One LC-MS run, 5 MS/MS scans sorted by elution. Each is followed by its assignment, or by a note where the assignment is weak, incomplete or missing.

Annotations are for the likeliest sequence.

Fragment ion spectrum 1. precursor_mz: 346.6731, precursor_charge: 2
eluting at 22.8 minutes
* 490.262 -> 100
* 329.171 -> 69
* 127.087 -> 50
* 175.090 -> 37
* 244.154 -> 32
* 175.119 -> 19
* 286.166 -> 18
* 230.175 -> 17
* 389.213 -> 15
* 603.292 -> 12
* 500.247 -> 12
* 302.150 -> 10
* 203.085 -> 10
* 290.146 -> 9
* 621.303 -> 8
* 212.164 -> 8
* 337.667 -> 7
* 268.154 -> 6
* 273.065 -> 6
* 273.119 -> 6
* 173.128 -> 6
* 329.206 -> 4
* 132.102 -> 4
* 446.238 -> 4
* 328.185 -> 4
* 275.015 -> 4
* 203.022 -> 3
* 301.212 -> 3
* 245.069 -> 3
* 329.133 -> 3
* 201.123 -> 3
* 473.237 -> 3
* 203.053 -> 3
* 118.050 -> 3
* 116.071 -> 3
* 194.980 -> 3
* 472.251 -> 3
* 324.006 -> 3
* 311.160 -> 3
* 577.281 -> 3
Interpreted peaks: 173.128 [int. TV-CO], 175.090 [a2], 175.119 [y1], 201.123 [int. TV], 203.085 [b2], 273.119 [y2-NH3], 290.146 [y2], 302.150 [y5-H2O++], 337.667 [precursor-H2O++], 389.213 [y3], 472.251 [y4-H2O], 473.237 [y4-NH3], 490.262 [y4], 603.292 [y5-H2O], 621.303 [y5]
Ranking:
* AMTVDR [0.99]

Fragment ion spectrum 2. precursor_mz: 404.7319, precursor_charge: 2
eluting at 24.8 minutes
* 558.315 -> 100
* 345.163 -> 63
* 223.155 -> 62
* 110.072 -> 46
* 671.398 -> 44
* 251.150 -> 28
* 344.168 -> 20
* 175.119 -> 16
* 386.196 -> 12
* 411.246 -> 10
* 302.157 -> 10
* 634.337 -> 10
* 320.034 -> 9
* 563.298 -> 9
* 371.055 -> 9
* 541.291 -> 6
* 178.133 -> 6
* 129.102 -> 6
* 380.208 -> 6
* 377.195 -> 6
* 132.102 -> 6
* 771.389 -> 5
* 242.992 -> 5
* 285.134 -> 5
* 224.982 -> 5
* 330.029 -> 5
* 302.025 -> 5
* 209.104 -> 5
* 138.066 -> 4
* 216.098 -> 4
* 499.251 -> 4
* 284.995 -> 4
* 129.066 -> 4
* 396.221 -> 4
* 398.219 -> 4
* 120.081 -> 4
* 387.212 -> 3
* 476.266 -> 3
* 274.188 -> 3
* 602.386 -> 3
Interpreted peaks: 110.072 [Imm-H], 120.081 [Imm-F], 175.119 [y1], 223.155 [a2], 251.150 [b2], 274.188 [y2], 285.134 [int. FH], 380.208 [b3-H2O], 396.221 [precursor-NH3++], 398.219 [b3], 411.246 [y3], 541.291 [y4-NH3], 558.315 [y4], 671.398 [y5]
Ranking:
* HIFHVR [0.99]

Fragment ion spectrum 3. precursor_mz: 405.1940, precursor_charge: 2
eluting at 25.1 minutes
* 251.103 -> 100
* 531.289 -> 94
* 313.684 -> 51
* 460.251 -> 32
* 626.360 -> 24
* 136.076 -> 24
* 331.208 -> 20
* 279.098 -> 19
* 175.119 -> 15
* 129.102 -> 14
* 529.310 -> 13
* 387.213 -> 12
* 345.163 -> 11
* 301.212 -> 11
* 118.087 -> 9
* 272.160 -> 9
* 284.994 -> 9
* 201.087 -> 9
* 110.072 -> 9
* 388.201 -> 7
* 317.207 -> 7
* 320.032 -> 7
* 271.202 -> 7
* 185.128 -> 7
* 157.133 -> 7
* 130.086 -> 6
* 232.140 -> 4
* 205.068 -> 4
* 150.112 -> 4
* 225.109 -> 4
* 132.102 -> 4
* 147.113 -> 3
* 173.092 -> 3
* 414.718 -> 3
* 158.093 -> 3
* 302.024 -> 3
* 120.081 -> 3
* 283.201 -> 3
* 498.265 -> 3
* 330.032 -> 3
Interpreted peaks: 136.076 [Imm-Y], 158.093 [y1-NH3], 173.092 [int. AE-CO], 175.119 [y1], 201.087 [int. AE], 232.140 [y2], 251.103 [a2], 279.098 [b2], 331.208 [y3], 460.251 [y4], 531.289 [y5]
Ranking:
* DYAEVGR [0.65]
* N[Deamidated]YAEVGR [0.20]

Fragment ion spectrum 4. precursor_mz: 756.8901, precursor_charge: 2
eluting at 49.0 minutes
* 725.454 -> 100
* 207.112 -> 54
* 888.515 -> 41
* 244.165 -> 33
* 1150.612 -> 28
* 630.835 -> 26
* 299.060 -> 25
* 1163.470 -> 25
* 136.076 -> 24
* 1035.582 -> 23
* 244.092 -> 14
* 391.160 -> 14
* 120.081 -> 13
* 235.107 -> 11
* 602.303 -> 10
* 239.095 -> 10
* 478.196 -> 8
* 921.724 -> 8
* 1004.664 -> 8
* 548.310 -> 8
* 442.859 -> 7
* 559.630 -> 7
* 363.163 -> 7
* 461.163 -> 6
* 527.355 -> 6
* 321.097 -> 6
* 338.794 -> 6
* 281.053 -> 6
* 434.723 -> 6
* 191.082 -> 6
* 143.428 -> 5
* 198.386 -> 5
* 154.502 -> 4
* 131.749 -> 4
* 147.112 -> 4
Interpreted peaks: 120.081 [Imm-F], 136.076 [Imm-Y], 147.112 [y1], 207.112 [a2], 235.107 [b2], 244.092 [int. QD], 244.165 [y2], 363.163 [b3], 391.160 [int. FQD], 461.163 [b4-NH3], 478.196 [b4], 527.355 [y5], 630.835 [y11-H2O++], 725.454 [y7], 888.515 [y8], 1035.582 [y9], 1150.612 [y10]
Ranking:
* SFQDFYPTLGLPK [0.99]

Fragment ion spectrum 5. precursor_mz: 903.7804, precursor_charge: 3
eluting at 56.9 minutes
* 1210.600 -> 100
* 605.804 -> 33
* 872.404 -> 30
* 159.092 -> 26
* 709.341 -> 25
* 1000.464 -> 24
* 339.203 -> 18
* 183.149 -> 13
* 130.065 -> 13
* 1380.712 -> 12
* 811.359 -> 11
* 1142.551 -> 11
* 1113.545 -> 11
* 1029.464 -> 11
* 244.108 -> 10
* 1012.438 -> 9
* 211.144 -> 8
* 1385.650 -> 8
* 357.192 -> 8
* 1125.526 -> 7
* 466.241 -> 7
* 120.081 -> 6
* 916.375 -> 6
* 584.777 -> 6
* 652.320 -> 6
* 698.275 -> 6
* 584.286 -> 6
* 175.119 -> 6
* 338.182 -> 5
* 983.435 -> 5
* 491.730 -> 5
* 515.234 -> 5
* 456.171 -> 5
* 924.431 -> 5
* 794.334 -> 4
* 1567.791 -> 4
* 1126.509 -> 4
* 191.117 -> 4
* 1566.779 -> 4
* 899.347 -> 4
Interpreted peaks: 120.081 [Imm-F], 159.092 [Imm-W], 175.119 [y1], 183.149 [int. LP-CO], 191.117 [a2], 211.144 [int. LP], 244.108 [int. WG], 338.182 [y2], 339.203 [int. PLQ], 357.192 [int. LWG], 456.171 [int. PDNE], 466.241 [y3], 605.804 [y9++], 652.320 [y4], 698.275 [int. PDNEQN], 709.341 [y5], 872.404 [y6], 899.347 [b8-NH3], 916.375 [b8], 983.435 [y7-NH3], 1000.464 [y7], 1012.438 [b9-NH3], 1029.464 [b9], 1113.545 [y8], 1125.526 [b10-NH3], 1142.551 [b10], 1210.600 [y9], 1380.712 [y11], 1385.650 [b12], 1566.779 [y12], 1567.791 [y12 M+1]
Ranking:
* FAPDNEQNILWGLPLQYGWQYR picked at isotope +1 [0.90]

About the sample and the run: Organism: Homo sapiens. Digestion: trypsin. Ion dissociation was performed by HCD.